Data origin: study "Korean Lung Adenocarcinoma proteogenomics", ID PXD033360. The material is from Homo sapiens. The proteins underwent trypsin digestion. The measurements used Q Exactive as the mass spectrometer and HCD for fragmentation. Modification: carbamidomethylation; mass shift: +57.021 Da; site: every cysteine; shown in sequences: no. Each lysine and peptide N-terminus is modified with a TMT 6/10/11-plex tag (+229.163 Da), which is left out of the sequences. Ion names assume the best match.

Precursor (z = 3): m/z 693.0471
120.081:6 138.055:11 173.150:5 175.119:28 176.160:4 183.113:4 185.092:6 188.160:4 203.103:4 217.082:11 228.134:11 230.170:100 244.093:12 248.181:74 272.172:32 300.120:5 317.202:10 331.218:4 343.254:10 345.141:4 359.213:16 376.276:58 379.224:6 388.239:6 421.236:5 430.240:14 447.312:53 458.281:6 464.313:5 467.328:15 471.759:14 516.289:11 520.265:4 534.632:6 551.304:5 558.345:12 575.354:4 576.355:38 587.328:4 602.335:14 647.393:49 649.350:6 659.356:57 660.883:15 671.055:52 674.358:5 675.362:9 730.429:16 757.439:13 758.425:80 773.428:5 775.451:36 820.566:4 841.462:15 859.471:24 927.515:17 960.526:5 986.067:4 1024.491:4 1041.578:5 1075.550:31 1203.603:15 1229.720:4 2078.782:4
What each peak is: 230.170 = tag ion, 758.425 = b(6), 376.276 = y(1), 659.356 = b(5), 447.312 = y(2), 647.393 = y(4), 576.355 = y(3), 775.451 = y(5), 1075.550 = b(9), 859.471 = b(7), 359.213 = b(1), 730.429 = a(6), 1203.603 = b(10), 841.462 = b(7)-H2O, 602.335 = b(4), 757.439 = y(5)-H2O, 558.345 = y(3)-H2O, 244.093 = internal DQ, 228.134 = internal QV, 217.082 = internal TD, 458.281 = b(2), 185.092 = internal TT-H2O, 379.224 = y(5)-H2O^2+, 960.526 = b(8), 331.218 = a(1), 345.141 = internal TDQ, 203.103 = internal TT
Putative peptide: Q(+0.98)VGSGVTTDQVQAEAK
Posterior probability: 99%
Formula: C82[13C]8H151N21[15N]2O32 | Calculated monoisotopic mass: 2076.1105 Da | Share of listed intensity explained: 62% | Backbone bonds with an ion: 14 of 15 | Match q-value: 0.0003 | Neutral mass: 2076.119 Da | Order not shown by the fragments: G3-S4